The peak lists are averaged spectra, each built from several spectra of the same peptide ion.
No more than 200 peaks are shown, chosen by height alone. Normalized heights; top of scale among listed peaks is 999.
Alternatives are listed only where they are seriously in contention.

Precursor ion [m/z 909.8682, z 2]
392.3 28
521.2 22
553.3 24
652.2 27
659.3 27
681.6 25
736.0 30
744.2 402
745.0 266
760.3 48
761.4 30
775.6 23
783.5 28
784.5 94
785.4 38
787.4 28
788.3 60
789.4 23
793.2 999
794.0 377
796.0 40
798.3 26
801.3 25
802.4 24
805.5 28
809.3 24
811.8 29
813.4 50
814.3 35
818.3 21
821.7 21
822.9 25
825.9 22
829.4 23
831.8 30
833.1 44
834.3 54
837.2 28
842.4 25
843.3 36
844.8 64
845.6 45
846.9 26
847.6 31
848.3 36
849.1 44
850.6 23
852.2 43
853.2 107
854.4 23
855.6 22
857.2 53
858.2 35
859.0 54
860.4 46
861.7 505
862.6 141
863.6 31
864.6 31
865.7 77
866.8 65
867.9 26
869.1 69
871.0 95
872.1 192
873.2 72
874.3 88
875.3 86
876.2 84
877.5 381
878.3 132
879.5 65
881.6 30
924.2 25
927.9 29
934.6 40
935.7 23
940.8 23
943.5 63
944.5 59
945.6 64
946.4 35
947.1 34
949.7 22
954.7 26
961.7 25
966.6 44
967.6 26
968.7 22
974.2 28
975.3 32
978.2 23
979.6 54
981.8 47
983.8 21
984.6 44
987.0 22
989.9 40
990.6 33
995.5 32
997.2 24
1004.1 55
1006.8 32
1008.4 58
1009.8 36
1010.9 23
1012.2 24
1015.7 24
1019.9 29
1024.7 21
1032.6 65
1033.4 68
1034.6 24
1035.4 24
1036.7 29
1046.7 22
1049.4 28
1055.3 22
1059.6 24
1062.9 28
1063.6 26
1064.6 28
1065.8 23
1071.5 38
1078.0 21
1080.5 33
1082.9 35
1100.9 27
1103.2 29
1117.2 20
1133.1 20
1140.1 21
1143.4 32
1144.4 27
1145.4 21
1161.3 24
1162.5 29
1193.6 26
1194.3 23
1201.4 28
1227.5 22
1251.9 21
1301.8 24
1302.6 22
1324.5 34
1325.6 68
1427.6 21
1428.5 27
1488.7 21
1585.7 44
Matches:
1. AYPYYESSGS[+79.9663]LEMNK (85%)
2. AYPYYESS[+79.9663]GSLEMNK (5%)
3. AYPYYES[+79.9663]SGSLEMNK (5%)
The site of the modification is ambiguous.
Modified residues: phosphorylation on S10; Elemental formula: C77H112N17O30PS; Calculated mass: 1817.7219 Da; Share of listed intensity explained: 22%; Stretches of unproven order: A1-Y2, P3-E6, S8-E12, M13-K15
Peak identities (first sequence): 392.3 is y3, 744.2 is y13-H3PO4²⁺ or y12²⁺, 787.4 is b6, 793.2 is y13²⁺, 874.3 is b7, 934.6 is y9-H3PO4, 935.7 is y9-H3PO4+i, 943.5 is b8-H2O, 945.6 is y8, 946.4 is y8+i, 1032.6 is y9, 1063.6 is y10-H3PO4, 1427.6 is b12

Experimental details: The sample under study is from Plasmodium falciparum. Frag. method: CID. Fragments were measured at unit resolution, so match them within 0.5 m/z.